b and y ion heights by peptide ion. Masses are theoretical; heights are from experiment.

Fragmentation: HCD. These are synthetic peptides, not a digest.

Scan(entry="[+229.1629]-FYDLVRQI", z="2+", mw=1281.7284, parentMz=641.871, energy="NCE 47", peak_mz=[132.102, 260.160, 377.239, 416.262, 512.295, 515.330, 540.302, 628.414, 655.329, 743.441, 768.413, 867.481, 906.504], intensity=[3, 3, 24, 4, 5, 20, 10, 16, 100, 2, 18, 5, 1], assignment=["y1", "y2", "b1", "y3", "b6++", "y4", "b2", "y5", "b3", "y6", "b4", "b5", "y7"])

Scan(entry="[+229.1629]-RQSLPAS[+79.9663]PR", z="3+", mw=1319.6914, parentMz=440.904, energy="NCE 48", peak_mz=[175.119, 193.639, 257.669, 272.172, 301.185, 357.727, 386.271, 406.253, 441.772, 514.330, 601.362, 714.446], intensity=[100, 15, 9, 77, 47, 23, 25, 17, 3, 2, 13, 6], assignment=["y1", "b1++", "b2++", "y2", "b3++", "b4++", "b1", "b5++", "b6++", "b2", "b3", "b4"])

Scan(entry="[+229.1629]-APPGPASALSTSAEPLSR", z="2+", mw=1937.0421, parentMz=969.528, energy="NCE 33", peak_mz=[175.119, 301.207, 398.260, 472.288, 552.334, 759.400, 770.902, 819.428, 860.447, 947.479, 1060.563, 1131.600, 1218.632, 1386.722, 1443.744, 1466.769, 1540.797, 1637.849], intensity=[4, 38, 6, 15, 2, 2, 9, 100, 2, 4, 2, 2, 2, 2, 2, 2, 3, 6], assignment=["y1", "b1", "b2", "y4", "b4", "y7", "y16++", "y17++", "y8", "y9", "y10", "y11", "y12", "y14", "y15", "b14", "y16", "y17"])

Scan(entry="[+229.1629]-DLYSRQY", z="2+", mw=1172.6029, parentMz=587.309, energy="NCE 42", peak_mz=[182.081, 310.140, 345.197, 432.742, 458.281, 466.241, 496.772, 553.273, 621.345, 708.377, 716.336, 829.420, 864.478], intensity=[23, 11, 93, 49, 100, 5, 8, 19, 88, 42, 15, 83, 8], assignment=["y1", "y2", "b1", "b5++", "b2", "y3", "b6++", "y4", "b3", "b4", "y5", "y6", "b5"])

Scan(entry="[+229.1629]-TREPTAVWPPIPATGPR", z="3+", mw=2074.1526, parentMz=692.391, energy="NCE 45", peak_mz=[175.119, 244.163, 272.172, 299.669, 308.684, 329.193, 331.218, 357.211, 407.735, 430.241, 443.253, 453.264, 487.319, 492.787, 501.278, 585.827, 598.331, 616.362, 634.353, 711.415, 808.468, 814.462, 885.499, 905.520, 984.568, 1091.600], intensity=[19, 8, 10, 9, 5, 14, 8, 2, 26, 15, 41, 5, 14, 17, 14, 8, 100, 12, 6, 12, 67, 13, 34, 49, 17, 3], assignment=["y1", "b2++", "y2", "y6++", "b3++", "y3", "b1", "b4++", "b5++", "y4", "b6++", "y9++", "b2", "b7++", "y5", "b8++", "y6", "b3", "b9++", "y7", "y8", "b5", "b6", "y9", "b7", "y10"])

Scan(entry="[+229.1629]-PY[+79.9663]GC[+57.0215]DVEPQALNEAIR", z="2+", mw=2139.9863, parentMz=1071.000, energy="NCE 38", peak_mz=[175.119, 288.203, 327.223, 359.240, 488.283, 570.253, 602.326, 627.274, 715.410, 786.447, 787.305, 902.332, 914.505, 1001.400, 1011.558, 1130.443, 1140.601, 1239.669, 1354.696, 1426.591, 1514.727, 1571.748, 1966.882], intensity=[79, 11, 3, 49, 14, 22, 15, 10, 13, 19, 10, 78, 3, 26, 100, 65, 13, 37, 7, 5, 4, 9, 4], assignment=["y1", "y2", "b1", "y3", "y4", "b2", "y5", "b3", "y6", "y7", "b4", "b5", "y8", "b6", "y9", "b7", "y10", "y11", "y12", "b10", "y13", "y14", "b15"])

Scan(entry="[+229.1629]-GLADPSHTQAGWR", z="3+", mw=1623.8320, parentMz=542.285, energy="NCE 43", peak_mz=[175.119, 287.192, 361.198, 400.276, 418.220, 428.215, 471.313, 489.257, 504.769, 520.257, 586.340, 617.315, 718.363, 770.425, 855.422, 942.454, 1008.531, 1039.507], intensity=[35, 17, 3, 27, 8, 5, 24, 13, 1, 1, 100, 15, 30, 9, 5, 4, 1, 2], assignment=["y1", "b1", "y2", "b2", "y3", "y7++", "b3", "y4", "b8++", "y9++", "b4", "y5", "y6", "b6", "y7", "y8", "b8", "y9"])

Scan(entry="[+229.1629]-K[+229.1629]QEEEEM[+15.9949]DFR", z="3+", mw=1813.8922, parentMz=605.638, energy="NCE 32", peak_mz=[175.119, 294.218, 322.187, 358.247, 422.768, 437.214, 487.290, 551.811, 616.332, 689.850, 747.363, 820.898], intensity=[8, 2, 100, 2, 7, 1, 6, 8, 12, 2, 65, 4], assignment=["y1", "b1++", "y2", "b2++", "b3++", "y3", "b4++", "b5++", "b6++", "b7++", "b8++", "b9++"])

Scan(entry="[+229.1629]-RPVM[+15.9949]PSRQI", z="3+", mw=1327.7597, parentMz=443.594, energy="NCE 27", peak_mz=[535.311, 600.346], intensity=[33, 100], assignment=["b7++", "y5"])

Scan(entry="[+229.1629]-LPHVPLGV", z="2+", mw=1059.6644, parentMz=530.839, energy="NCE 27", peak_mz=[288.192, 338.721, 343.254, 385.245, 387.247, 443.789, 472.300, 484.313, 577.366, 676.434], intensity=[4, 25, 10, 100, 12, 27, 13, 6, 18, 66], assignment=["y3", "b4++", "b1", "y4", "b5++", "b6++", "b7++", "y5", "b3", "b4"])

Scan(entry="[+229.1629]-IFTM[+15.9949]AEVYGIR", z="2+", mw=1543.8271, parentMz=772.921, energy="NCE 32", peak_mz=[175.119, 288.203, 343.254, 345.224, 490.323, 508.288, 591.370, 607.356, 736.399, 738.406, 807.436, 809.443, 938.485, 954.471, 1037.554, 1055.519, 1200.617, 1202.587, 1257.639], intensity=[52, 4, 100, 9, 31, 6, 16, 34, 9, 6, 17, 6, 21, 4, 17, 10, 6, 30, 10], assignment=["y1", "y2", "b1", "y3", "b2", "y4", "b3", "y5", "y6", "b4", "y7", "b5", "b6", "y8", "b7", "y9", "b8", "y10", "b9"])

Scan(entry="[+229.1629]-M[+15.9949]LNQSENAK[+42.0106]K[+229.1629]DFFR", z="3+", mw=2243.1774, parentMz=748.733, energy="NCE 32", peak_mz=[175.119, 322.187, 377.206, 469.256, 471.274, 490.290, 556.327, 584.283, 591.845, 604.333, 648.867, 713.388, 732.391, 756.904, 820.933, 877.955, 888.472, 934.497, 941.541, 948.466, 962.006, 1035.540, 1111.646, 1296.726], intensity=[38, 4, 12, 100, 5, 5, 7, 8, 9, 5, 30, 24, 7, 10, 8, 15, 13, 25, 5, 5, 4, 6, 5, 4], assignment=["y1", "y2", "b1", "y3", "y5++", "b2", "y6++", "y4", "y7++", "b3", "y8++", "y9++", "b4", "y10++", "y11++", "y12++", "b11++", "y13++", "y5", "b6", "b12++", "b13++", "y6", "y8"])

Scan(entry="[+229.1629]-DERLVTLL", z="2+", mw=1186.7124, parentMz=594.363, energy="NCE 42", peak_mz=[132.102, 245.186, 345.197, 372.216, 421.750, 472.274, 474.240, 528.816, 630.341, 714.487, 743.425, 842.493, 843.530, 943.541], intensity=[16, 24, 80, 29, 33, 49, 27, 22, 6, 16, 6, 5, 100, 5], assignment=["y1", "y2", "b1", "b4++", "b5++", "b6++", "b2", "b7++", "b3", "y6", "b4", "b5", "y7", "b6"])

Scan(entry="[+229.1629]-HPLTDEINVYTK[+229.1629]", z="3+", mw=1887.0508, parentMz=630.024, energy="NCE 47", peak_mz=[184.118, 232.645, 289.187, 339.710, 367.229, 376.276, 397.224, 461.745, 464.282, 477.323, 577.366, 640.387, 678.414, 739.455, 793.441, 853.498, 922.483], intensity=[2, 4, 5, 4, 100, 27, 29, 9, 6, 35, 11, 24, 2, 3, 14, 2, 10], assignment=["b1++", "b2++", "b3++", "b4++", "b1", "y1", "b5++", "b6++", "b2", "y2", "b3", "y3", "b4", "y4", "b5", "y5", "b6"])